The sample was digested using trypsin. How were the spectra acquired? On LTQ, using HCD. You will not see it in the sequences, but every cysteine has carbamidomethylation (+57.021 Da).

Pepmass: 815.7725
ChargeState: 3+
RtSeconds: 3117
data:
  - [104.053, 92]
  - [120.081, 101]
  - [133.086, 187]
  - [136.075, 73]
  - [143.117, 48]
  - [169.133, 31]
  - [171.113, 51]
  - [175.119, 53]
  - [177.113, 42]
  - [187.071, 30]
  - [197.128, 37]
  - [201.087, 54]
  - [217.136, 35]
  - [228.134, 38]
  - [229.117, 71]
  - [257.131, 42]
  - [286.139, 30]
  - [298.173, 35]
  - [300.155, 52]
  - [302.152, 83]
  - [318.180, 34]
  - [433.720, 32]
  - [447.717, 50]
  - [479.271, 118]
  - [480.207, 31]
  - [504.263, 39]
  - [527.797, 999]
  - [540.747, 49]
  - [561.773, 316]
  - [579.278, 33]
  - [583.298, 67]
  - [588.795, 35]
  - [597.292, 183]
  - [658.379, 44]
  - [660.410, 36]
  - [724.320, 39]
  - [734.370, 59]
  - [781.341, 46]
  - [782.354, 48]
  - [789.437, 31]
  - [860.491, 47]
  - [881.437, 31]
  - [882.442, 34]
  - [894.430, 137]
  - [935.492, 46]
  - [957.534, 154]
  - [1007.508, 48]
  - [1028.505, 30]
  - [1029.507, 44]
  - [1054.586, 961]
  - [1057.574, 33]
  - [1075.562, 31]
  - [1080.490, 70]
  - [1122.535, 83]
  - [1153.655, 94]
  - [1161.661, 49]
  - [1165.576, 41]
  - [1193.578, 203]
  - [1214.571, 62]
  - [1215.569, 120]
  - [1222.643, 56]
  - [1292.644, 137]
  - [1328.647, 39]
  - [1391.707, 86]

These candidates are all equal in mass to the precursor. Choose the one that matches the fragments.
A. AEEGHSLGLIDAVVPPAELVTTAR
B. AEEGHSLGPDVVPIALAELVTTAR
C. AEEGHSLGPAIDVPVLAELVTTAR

A fits best.

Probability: 99%
Fragment annotation: y1 175.119; y7 789.437; y8 860.491; y9 957.534; y9++ 479.271; y10 1054.586; y10++ 527.797; y11 1153.655; b2 201.087; b7 724.320; b8 781.341; b9 894.430; b9++ 447.717; b10 1007.508; b10++ 504.263; b11 1122.535; b11++ 561.773; b12 1193.578; b12++ 597.292; b13 1292.644; b14 1391.707; a12 1165.576; int(LG-CO) 143.117; int(VP-CO) 169.133; int(LG) 171.113; int(EG) 187.071; int(VP) 197.128; int(ID) 229.117; int(DAV) 286.139; int(IDA) 300.155